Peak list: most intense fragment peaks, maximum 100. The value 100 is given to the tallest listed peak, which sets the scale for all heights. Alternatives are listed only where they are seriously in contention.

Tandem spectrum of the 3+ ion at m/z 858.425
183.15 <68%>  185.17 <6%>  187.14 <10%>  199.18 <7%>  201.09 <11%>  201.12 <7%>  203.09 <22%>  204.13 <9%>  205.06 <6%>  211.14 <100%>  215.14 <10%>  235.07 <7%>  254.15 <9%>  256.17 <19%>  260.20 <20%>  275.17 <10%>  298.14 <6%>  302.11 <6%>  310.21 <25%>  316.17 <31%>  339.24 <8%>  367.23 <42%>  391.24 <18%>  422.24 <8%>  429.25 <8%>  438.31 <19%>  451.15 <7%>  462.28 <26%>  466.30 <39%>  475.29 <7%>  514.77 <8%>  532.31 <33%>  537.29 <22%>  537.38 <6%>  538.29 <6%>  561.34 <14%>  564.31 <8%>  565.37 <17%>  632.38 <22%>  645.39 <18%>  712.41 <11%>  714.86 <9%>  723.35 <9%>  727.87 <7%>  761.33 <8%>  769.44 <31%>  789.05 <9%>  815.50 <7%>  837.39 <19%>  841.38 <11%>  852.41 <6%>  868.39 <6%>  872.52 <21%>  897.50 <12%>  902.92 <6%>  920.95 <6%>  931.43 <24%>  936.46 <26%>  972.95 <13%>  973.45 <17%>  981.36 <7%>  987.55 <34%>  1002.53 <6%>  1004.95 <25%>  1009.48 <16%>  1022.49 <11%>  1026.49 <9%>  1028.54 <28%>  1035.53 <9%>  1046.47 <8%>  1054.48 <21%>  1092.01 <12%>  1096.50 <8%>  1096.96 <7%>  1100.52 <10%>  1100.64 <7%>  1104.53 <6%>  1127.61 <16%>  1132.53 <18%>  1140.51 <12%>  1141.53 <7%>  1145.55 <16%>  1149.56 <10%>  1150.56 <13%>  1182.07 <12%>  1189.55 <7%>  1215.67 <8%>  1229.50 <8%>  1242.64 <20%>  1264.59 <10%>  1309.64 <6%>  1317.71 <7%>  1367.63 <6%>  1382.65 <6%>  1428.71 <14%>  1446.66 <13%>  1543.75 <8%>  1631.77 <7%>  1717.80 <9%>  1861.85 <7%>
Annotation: y2 at 260.20 | y3 at 391.24 | y4 at 462.28 | y5 at 561.34 | y6 at 632.38 | y8 at 897.50 | y9 at 1028.54 | y9²⁺ at 514.77 | y10 at 1127.61 | y10²⁺ at 564.31 | y11 at 1242.64 | y12 at 1428.71 | y12²⁺ at 714.86 | y13 at 1543.75 | y15 at 1717.80 | y16²⁺ at 902.92 | y17 at 1861.85 | y17²⁺ at 931.43 | y18²⁺ at 1004.95 | y19²⁺ at 1054.48 | y21²⁺ at 1132.53 | y22²⁺ at 1182.07 | b2 at 211.14 | b3 at 310.21 | b4 at 367.23 | b5 at 466.30 | b6 at 565.37 | b7 at 712.41 | b12 at 1145.55 | b14 at 1446.66 | b21²⁺ at 1092.01 | y18-CH4SO²⁺ at 972.95 | y19-CH4SO²⁺ at 1022.49 | b14-CH4SO at 1382.65 | a2 at 183.15 | a4 at 339.24 | a5 at 438.31 | a6 at 537.38 | internal-AM at 203.09 | internal-M[Oxidation]G at 205.06 | internal-VGV at 256.17 | internal-DW at 302.11 | internal-AML at 316.17 | y18-CH4SO²⁺ M+1 at 973.45
Sequences that fit:
1) PLVGVVM[Oxidation]GSSSDWDVMQHAVAMLK	99%
Modifications: oxidation on M7 | Theoretical neutral mass: 2572.2488 Da | Backbone bonds with an ion: 19 of 23 | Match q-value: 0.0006 | Protein: N5-carboxyaminoimidazole ribonucleotide mutase (purE, Q0KE52) | Location: 7-30 | Measured neutral mass: 2572.253 Da | Residues the ladder does not order: P1-L2, Q17-H18, L23-K24

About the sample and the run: Origin (species): Cupriavidus necator H16. Cleavage enzyme: trypsin. Precursors were fragmented using HCD; instrument: Q Exactive HF.